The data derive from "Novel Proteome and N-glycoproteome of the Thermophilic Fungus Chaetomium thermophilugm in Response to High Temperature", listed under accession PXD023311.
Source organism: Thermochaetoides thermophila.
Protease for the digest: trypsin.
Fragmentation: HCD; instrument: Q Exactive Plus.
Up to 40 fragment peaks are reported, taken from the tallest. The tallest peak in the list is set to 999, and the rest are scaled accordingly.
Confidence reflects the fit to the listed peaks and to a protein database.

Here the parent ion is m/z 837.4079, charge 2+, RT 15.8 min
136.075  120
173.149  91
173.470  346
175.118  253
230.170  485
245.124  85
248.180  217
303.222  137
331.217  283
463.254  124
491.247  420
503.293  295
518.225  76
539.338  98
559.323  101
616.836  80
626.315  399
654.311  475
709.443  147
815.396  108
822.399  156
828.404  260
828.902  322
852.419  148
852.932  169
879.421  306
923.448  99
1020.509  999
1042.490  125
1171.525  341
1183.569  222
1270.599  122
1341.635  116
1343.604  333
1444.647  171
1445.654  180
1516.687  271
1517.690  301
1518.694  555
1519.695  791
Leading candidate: (tmt)-TC(cam)YPAGYEVAASR 0.99
Chemical formula: C70[13C]4H113N18[15N]O23S
Theoretical neutral mass: 1672.8082 Da
Source protein: WSC domain-containing protein (CTHT_0018770, G0S2W9)
Peak assignments: y1 +R = 175.118; y5 = 503.293; y8 +GYE = 852.419; y9 +A = 923.448; y10 +P = 1020.509; y11 +Y = 1183.569; y12 +C(cam) = 1343.604; b1 +(tmt)-T = 331.217; b2 +C(cam) = 491.247; b3 +Y = 654.311; b5 +PA = 822.399; b6 +G = 879.421; b7 +Y = 1042.490; b8 +E = 1171.525; b9 +V = 1270.599; b10 +A = 1341.635; y2-NH3 = 245.124; a1 = 303.222; a2 = 463.254; a3 = 626.315; precursor-H2O(2+) = 828.404; precursor-NH3(2+) = 828.902; int. PAGYE = 518.225; Y immonium = 136.075; tag ion = 230.170